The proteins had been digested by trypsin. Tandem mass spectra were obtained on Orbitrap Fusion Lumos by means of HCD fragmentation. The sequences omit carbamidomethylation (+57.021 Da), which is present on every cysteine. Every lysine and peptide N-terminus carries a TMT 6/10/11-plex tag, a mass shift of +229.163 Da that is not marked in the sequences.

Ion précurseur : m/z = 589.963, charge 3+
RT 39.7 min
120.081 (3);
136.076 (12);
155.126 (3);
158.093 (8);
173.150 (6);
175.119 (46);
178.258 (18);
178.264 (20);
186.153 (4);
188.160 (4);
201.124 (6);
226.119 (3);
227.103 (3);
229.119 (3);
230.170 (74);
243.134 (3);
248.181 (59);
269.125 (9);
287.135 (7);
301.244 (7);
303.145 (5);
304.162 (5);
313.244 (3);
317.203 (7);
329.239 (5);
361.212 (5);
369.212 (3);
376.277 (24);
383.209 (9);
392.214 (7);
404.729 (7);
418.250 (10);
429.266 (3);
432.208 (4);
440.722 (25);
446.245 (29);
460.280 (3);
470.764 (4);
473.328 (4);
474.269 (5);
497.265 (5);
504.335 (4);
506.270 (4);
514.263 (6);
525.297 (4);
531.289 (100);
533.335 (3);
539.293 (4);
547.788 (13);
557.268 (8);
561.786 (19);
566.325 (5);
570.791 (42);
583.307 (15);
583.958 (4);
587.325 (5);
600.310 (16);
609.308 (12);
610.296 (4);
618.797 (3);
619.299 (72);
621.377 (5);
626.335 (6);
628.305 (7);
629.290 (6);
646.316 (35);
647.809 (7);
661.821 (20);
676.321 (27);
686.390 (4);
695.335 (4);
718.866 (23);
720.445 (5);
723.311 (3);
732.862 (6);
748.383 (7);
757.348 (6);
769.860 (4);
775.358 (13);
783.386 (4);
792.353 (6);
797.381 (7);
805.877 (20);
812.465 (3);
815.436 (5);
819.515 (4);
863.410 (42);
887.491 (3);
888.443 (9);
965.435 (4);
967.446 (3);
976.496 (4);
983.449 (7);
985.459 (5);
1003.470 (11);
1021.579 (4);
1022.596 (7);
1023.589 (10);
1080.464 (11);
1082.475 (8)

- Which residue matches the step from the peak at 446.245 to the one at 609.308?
  The gap equals 163.063 and corresponds to tyrosine (Y), which has a residue mass of 163.063.

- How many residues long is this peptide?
  Residue count: 13.

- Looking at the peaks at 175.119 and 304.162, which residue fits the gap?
  Gap of 129.043 observed, consistent with residue mass 129.043 for glutamate (E).

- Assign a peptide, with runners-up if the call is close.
  SEYRDLEDGGLER
Confidence in the match: very high, 99%
Other possibilities: none in contention

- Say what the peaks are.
  y5 = 531.289 | tag ion = 230.170 | b8 2+ = 619.299 | y1 = 175.119 | b5-NH3 = 863.410 | y6 = 646.316 | b2 = 446.245 | b10 2+ = 676.321 | b5 2+ = 440.722 | y11 2+ = 661.821 | b7 2+ = 561.786 | y7 = 775.358 | immonium Y = 136.076 | b3 = 609.308 | y9 = 1003.470 | a2 = 418.250 | y8 = 888.443 | b4 2+ = 383.209 | y1-NH3 = 158.093 | b4-NH3 = 748.383 | y6-H2O = 628.305 | b1 = 317.203 | y2-NH3 = 287.135 | b12 2+ = 797.381 | b9 2+ = 647.809 | y5-NH3 = 514.263 | y6-NH3 = 629.290 | b11 2+ = 732.862 | y7-H2O = 757.348 | internal-DL-CO = 201.124 | y9-H2O = 985.459 | y4 = 474.269 | b6 2+ = 497.265 | y2 = 304.162 | b6-NH3 = 976.496 | b5-NH3 2+ = 432.208 | prec-H2O 3+ = 583.958 | b8-H2O 2+ = 610.296 | internal-LE = 243.134 | internal-DL = 229.119

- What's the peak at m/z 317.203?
  m/z 317.203 is labelled b1, which refers to the first residue (S), charge 1+.

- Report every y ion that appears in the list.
  y1, y2, y4, y5, y6, y7, y8, y9 and y11.

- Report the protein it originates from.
  Epoxide hydrolase (LOC100758590, A0A8C2QP60), residues 335 to 347; it is shared, with other genes numbering 1.